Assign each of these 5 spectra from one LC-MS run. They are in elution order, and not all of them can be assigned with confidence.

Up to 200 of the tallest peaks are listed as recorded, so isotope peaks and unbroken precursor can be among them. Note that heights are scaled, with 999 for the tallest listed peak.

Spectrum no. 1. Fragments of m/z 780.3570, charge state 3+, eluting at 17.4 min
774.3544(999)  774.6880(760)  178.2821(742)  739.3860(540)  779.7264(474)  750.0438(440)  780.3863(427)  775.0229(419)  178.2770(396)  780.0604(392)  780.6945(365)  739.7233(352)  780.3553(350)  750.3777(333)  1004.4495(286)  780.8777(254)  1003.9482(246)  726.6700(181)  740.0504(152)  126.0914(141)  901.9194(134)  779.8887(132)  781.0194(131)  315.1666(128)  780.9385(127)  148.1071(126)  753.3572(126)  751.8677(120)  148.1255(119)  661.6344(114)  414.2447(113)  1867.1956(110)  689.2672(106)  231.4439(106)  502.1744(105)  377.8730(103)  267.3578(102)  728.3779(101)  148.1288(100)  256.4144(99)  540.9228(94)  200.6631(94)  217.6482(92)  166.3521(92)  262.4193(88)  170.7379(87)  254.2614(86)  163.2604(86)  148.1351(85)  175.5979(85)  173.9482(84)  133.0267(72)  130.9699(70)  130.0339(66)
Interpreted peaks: none made
ID: not identified

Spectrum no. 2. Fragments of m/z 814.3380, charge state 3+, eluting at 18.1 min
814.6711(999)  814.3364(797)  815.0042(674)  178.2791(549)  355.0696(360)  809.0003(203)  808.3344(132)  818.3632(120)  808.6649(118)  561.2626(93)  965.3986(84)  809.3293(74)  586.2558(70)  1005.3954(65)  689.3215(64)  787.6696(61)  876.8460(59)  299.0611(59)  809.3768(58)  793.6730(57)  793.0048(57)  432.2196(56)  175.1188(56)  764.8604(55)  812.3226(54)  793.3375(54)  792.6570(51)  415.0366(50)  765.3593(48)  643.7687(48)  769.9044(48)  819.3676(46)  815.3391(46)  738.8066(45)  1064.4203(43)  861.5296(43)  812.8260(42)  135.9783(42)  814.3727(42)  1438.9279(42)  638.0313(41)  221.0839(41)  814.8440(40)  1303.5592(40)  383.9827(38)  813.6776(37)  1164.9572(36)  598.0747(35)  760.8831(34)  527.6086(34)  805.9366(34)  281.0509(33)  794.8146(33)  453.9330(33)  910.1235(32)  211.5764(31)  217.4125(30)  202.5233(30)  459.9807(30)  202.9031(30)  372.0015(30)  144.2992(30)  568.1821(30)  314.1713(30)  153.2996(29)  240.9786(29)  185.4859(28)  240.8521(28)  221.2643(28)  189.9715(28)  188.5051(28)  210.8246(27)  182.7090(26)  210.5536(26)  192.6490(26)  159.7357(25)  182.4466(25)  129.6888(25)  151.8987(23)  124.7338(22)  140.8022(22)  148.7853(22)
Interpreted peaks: none made
ID: unassigned

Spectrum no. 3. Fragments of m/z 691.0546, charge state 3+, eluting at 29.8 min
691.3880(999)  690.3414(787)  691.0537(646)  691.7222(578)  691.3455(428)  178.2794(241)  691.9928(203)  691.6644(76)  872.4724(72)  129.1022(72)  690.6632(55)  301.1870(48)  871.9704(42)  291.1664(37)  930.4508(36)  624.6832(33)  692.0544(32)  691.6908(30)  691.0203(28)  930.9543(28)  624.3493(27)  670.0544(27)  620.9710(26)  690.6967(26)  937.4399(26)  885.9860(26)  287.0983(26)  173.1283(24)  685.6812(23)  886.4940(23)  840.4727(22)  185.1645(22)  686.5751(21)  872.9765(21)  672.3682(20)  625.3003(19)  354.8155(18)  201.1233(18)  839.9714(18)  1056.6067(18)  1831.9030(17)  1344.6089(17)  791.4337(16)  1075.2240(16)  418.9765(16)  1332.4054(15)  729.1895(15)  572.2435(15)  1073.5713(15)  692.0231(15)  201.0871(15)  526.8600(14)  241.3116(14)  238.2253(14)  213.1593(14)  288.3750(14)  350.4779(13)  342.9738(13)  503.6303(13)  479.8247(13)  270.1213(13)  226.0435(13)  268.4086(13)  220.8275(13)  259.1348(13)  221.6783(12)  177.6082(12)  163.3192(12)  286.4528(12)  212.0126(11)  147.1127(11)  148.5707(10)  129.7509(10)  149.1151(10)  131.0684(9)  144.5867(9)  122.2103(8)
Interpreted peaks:
y1+ +K 147.1127
y3+ +PG 301.1870
y6+ +DKQ 672.3682
y10+ 1056.6067
y16++ 871.9704
y17+++ +K 624.3493
b2+ +SI 201.1233
b16++ 885.9860
y1-H2O+ 129.1022
y16-CH4SO++ 839.9714
a2+ 173.1283
precursor+++ 691.0537
y17+++ 13C 624.6832
precursor+++ 13C 691.3880
precursor+++ 13C2 691.7222
precursor+++ 13C3 692.0544
y16-CH4SO++ 13C 840.4727
y16++ 13C 872.4724
y16++ 13C2 872.9765
b16++ 13C 886.4940
ID: SIKPLM[+15.9949]ETVGLTLDKQPGK
Probability correct: 90%
Other contenders: none in contention

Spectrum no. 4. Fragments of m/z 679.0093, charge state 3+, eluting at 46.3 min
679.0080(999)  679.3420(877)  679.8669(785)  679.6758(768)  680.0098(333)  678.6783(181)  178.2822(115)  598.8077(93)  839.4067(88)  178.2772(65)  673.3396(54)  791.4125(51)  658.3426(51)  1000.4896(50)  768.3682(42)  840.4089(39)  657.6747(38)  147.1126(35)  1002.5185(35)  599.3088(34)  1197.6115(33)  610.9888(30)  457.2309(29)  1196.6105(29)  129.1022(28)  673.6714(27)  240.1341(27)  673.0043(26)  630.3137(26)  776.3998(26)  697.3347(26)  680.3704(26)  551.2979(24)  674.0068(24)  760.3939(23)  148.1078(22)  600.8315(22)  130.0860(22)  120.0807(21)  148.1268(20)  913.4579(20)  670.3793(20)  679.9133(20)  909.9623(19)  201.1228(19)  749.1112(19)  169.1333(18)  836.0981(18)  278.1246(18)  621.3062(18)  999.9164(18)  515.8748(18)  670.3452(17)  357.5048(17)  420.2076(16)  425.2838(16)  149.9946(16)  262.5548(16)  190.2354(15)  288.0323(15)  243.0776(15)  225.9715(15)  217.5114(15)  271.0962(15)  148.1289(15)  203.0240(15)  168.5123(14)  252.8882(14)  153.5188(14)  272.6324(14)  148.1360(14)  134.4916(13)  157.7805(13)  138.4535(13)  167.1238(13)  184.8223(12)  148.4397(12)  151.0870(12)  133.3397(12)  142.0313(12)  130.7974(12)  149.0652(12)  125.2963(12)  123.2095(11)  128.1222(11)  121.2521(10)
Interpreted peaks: none made
ID: unidentified

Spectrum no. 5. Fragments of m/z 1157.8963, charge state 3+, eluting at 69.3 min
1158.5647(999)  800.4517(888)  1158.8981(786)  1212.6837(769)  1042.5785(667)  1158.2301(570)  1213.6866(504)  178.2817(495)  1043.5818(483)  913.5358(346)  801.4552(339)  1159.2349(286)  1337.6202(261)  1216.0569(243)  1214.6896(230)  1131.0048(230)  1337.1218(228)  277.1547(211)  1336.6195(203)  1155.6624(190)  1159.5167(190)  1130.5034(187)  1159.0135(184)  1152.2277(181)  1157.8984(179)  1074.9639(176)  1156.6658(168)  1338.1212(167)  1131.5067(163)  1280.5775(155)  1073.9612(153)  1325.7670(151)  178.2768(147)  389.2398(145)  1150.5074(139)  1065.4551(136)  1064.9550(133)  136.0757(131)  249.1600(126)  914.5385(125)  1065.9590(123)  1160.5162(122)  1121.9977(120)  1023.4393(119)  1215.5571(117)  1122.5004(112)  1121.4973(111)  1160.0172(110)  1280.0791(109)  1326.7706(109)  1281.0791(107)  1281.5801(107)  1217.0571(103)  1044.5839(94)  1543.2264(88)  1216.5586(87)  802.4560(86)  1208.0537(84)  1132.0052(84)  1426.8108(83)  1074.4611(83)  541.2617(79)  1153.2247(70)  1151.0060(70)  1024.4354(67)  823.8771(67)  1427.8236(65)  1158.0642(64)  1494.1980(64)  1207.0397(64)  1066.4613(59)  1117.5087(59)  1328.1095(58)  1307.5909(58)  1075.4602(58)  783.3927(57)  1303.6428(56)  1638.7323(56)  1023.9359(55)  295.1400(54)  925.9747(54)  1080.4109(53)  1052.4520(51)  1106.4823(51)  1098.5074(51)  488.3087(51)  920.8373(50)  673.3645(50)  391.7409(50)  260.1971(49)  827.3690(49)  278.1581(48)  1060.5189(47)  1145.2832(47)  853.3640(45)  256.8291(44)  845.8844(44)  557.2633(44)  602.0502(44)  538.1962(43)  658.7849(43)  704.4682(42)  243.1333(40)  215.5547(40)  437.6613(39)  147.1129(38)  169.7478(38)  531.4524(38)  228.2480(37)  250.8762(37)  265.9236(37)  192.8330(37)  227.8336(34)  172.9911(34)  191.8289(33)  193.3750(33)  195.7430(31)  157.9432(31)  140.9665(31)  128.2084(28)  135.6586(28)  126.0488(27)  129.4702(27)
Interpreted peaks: none made
ID: unassigned

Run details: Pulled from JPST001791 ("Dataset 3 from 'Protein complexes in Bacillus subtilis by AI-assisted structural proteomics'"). Material from Bacillus subtilis subsp. subtilis str. 168 was analysed. Sample conditions: strain: 168; material: cells, soluble proteome; treatment: in-cell crosslinking with DSSO; extract: crosslinked peptides enriched by cation exchange and size exclusion chromatography. The digesting enzyme was trypsin. Data acquired on Orbitrap Fusion Lumos.